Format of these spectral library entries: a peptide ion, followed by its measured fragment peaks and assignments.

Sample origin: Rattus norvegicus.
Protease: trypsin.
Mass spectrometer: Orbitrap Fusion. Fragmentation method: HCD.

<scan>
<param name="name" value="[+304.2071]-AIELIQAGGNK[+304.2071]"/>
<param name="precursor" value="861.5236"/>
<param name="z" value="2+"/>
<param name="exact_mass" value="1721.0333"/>
<moz>731.462 618.378 376.252 844.546 679.406 489.336 750.443 305.214 451.320 230.170 972.605 878.501 348.257 388.288 622.384 1566.921 527.796 991.586 1561.903 1043.642 563.315 703.467 565.363 233.180 1104.670 173.498 590.383 1564.914 461.341 232.177 1233.713 853.011 797.462 541.342 356.218 1100.662 816.550 640.410 173.150 1346.796 243.134 1560.901 404.283 598.833 320.709 179.170 175.119 470.283 271.174 434.257 248.194 1289.737 173.503 419.258 323.225 1549.902 795.458 375.248 1272.719 1544.884 1215.704 633.345 304.230 1492.875</moz>
<i>100 98 97 60 59 52 47 43 42 40 35 34 28 22 20 19 17 16 15 15 14 14 14 14 12 12 11 10 10 9 8 7 7 7 6 6 6 6 5 5 5 5 5 5 5 5 4 4 4 4 4 4 4 4 4 4 3 3 3 3 3 3 3 3</i>
<ion>"b_4+" "b_3+" "b_1+" "b_5+" "y_4+" "b_2+" "y_5+" "cleaved tag" "y_1+" "" "b_6+" "y_6+" "a_1+" "" "y_3+" "" "" "y_7+" "" "b_7+" "" "a_4+" "y_2+" "" "y_8+" "" "a_3+" "" "a_2+" "" "y_9+" "precursor-NH3++" "" "" "int IEL" "b_8+" "a_5+" "" "" "y_10+" "int IE" "" "" "" "" "" "" "" "" "" "" "" "" "" "" "" "" "" "" "" "y_9-H2O+" "" "" ""</ion>
</scan>
Confidence: firm

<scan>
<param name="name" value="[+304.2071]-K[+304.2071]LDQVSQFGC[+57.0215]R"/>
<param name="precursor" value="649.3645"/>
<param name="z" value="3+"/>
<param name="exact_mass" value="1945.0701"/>
<moz>893.475 981.457 896.485 175.119 230.170 305.214 451.320 483.317 1624.807 547.347 892.975 233.180 754.330 323.225 1623.803 1631.828 1210.571 136.076 853.397 173.502 539.239 369.262 388.288 1637.841 120.081 173.497 1143.715 232.177 818.379 857.957 1630.827 719.310 1209.568 833.363 375.145 1635.843 392.171 564.404 1096.484 355.264 805.491 513.781 596.881 406.262 218.059 425.804 318.123 322.241 573.332 216.098 634.843 886.473 582.883 704.427 434.257 667.299 248.194 522.212 508.341 216.150 582.399 442.272 158.092 405.278</moz>
<i>100 95 84 58 56 56 52 44 40 40 38 37 32 29 25 25 21 21 20 20 20 19 19 19 17 16 16 16 15 15 15 15 14 14 14 13 13 12 12 12 11 11 11 11 10 10 10 10 10 10 10 10 9 9 9 9 9 8 8 8 8 8 8 8</i>
<ion>"" "y_8+" "" "y_1+" "" "cleaved tag" "" "b_3++" "" "b_4++" "" "" "y_6+" "" "" "" "y_10+ isotope" "" "y_7+" "" "y_4+" "b_1++" "" "" "F immonium" "" "" "" "" "" "" "" "y_10+" "" "y_3-NH3+" "" "y_3+" "" "y_9+" "" "" "" "b_5++" "" "" "b_2++" "y_2-NH3+" "" "" "" "" "" "" "b_7++" "" "y_5+" "" "y_4-NH3+" "" "" "" "" "y_1-NH3+" ""</ion>
</scan>
Confidence: firm

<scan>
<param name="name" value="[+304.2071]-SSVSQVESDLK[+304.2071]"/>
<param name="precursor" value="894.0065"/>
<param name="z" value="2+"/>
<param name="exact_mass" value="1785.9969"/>
<moz>564.404 451.320 793.438 230.170 392.246 578.347 1223.608 305.214 479.278 766.463 1021.549 550.352 1631.887 994.574 1626.868 665.379 1209.665 233.180 1630.882 775.427 765.443 1336.692 388.288 679.431 885.000 1625.869 1629.880 232.177 864.511 461.268 560.336 1395.764 451.283 173.497 364.252 877.495 677.343 173.502 1613.870 179.170 1482.795 647.368 1108.581 1205.597 434.257 244.165 875.478 682.405 175.119 248.194 1611.869 814.409 1122.632 637.383 390.304 418.298 744.057 1557.845 175.156 646.317 348.257 532.342 820.397 216.098</moz>
<i>100 89 69 62 57 57 53 50 49 42 42 36 34 33 32 31 28 26 25 20 18 18 18 17 17 16 16 14 12 11 11 10 10 10 9 9 9 8 8 8 8 8 7 7 7 7 7 7 7 6 6 6 6 5 5 5 5 5 5 5 5 5 5 5</i>
<ion>"y_2+" "y_1+" "b_5+" "" "b_1+" "b_3+" "b_9+" "cleaved tag" "b_2+" "y_4+" "b_7+" "a_3+" "" "y_6+" "" "b_4+" "y_8+" "" "" "b_5-H2O+" "a_5+" "b_10+" "" "y_3+" "precursor-H2O++" "" "" "" "" "b_2-H2O+" "b_3-H2O+" "y_10+" "a_2+" "" "a_1+" "y_5-H2O+" "" "" "" "" "" "b_4-H2O+" "b_8+" "b_9-H2O+" "" "" "b_6-NH3+" "" "" "" "" "" "y_7+" "a_4+" "" "" "" "" "" "" "" "" "" "int SQ"</ion>
</scan>
Confidence: firm

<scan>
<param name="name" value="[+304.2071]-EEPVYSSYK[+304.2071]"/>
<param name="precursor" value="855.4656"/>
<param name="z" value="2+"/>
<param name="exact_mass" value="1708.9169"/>
<moz>563.299 434.257 451.320 230.170 1147.630 759.420 788.446 951.509 305.214 701.415 1554.804 535.305 614.383 922.483 1549.784 731.425 1553.799 348.256 233.180 406.262 660.352 173.498 1276.671 1009.516 894.488 1096.549 388.288 232.177 1548.787 992.511 169.134 1552.798 991.505 1480.761 419.257 1078.535 1405.714 836.451 248.194 518.325 1259.612 987.494 791.494 748.416 197.128 835.446 846.460 1258.661 981.521 360.192 173.503 1241.600 918.469 136.076 173.149 1050.577 807.487 179.170 1231.622 796.394 1068.553 1536.784 735.444 715.329</moz>
<i>100 86 61 48 48 45 43 42 36 36 35 32 30 27 20 20 18 17 15 15 14 12 12 12 11 11 10 10 9 9 9 9 8 8 7 7 6 6 6 6 5 5 5 5 5 5 5 5 4 4 4 4 4 4 4 4 4 4 3 3 3 3 3 3</i>
<ion>"b_2+" "b_1+" "y_1+" "" "y_7+" "b_4+" "y_4+" "y_5+" "cleaved tag" "y_3+" "" "a_2+" "y_2+" "b_5+" "" "a_4+" "" "" "" "a_1+" "b_3+" "" "y_8+" "b_6+" "a_5+" "b_7+" "" "" "" "b_6-H2O+ isotope" "int PV-CO" "" "b_6-H2O+" "" "" "b_7-H2O+" "" "" "" "" "b_8+" "" "" "" "int PV" "" "precursor-H2O++" "y_8-H2O+" "a_6+" "int PVY" "" "b_8-H2O+" "" "Y immonium" "" "y_6+" "" "" "a_8+" "" "a_7+" "" "" ""</ion>
</scan>
Confidence: firm